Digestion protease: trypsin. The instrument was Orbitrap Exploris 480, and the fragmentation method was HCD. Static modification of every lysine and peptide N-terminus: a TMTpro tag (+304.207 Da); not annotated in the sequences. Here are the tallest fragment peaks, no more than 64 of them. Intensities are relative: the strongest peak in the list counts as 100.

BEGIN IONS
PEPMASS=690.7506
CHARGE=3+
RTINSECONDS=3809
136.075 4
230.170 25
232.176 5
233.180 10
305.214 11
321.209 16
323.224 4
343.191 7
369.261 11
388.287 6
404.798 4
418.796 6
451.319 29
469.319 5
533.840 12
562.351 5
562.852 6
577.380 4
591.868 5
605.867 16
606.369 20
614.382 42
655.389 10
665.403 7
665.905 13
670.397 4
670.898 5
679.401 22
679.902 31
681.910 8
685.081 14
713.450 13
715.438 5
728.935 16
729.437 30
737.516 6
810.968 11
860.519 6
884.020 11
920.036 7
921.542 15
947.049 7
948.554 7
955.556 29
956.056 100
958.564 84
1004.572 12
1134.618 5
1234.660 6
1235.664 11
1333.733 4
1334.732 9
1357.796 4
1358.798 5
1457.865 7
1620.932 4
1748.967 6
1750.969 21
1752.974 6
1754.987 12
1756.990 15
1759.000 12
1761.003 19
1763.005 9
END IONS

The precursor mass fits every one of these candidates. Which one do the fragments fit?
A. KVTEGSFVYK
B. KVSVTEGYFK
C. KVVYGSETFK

The answer is A. b and y ions matched to peaks: 17 for A, 7 for B and 6 for C.

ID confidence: high, 99%
Matched peaks: y1 at 451.32, y2 at 614.38, y3 at 713.45, y4 at 860.52, y6 at 1004.57, y8 at 1234.66, y9 at 1333.73, b1 at 737.52, b1^2 at 369.26, b2^2 at 418.80, b3^2 at 469.32, b4^2 at 533.84, b5^2 at 562.35, b6^2 at 605.87, b7 at 1357.80, b7^2 at 679.40, b8^2 at 728.94, b7-18^2 at 670.40, prec-17^3 at 685.08, immonium Y at 136.08, tag ion at 305.21, b5^2 M+1 at 562.85, b6^2 M+1 at 606.37, b7-18^2 M+1 at 670.90, b7^2 M+1 at 679.90, b7 M+1 at 1358.80